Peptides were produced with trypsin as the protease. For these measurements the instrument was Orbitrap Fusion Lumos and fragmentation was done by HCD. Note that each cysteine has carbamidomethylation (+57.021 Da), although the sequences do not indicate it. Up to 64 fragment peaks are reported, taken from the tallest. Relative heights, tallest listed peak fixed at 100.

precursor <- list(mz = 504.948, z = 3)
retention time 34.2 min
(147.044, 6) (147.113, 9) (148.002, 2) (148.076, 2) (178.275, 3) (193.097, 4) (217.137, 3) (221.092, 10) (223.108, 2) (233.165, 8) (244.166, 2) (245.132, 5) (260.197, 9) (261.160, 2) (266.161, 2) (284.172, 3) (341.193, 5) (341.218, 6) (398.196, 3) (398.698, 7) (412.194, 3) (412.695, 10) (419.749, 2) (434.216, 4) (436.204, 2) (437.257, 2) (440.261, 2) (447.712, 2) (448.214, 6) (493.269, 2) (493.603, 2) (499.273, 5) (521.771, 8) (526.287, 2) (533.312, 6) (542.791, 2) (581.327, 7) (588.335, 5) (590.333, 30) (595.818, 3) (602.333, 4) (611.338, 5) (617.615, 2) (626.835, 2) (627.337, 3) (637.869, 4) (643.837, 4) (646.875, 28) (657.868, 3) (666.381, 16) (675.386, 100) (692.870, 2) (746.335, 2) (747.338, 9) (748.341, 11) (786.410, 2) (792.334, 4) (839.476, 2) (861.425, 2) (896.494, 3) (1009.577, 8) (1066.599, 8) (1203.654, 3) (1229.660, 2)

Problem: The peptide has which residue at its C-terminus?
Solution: K = lysine.

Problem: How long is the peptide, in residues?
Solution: Length: 13 residues.

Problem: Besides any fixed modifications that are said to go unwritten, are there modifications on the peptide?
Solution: No modification to report.

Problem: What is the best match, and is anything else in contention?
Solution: YGINNIRELVGHK
Certainty: secure

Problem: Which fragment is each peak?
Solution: 147.113 y1, 284.172 y2, 341.193 y3, 440.261 y4, 419.749 y7^2+, 533.312 y9^2+, 590.333 y10^2+, 646.875 y11^2+, 675.386 y12^2+, 221.092 b2, 448.214 b4, 1229.660 b11, 266.161 y2-H2O, 581.327 y10-H2O^2+, 637.869 y11-H2O^2+, 666.381 y12-H2O^2+, 193.097 a2, 499.273 parent-NH3^3+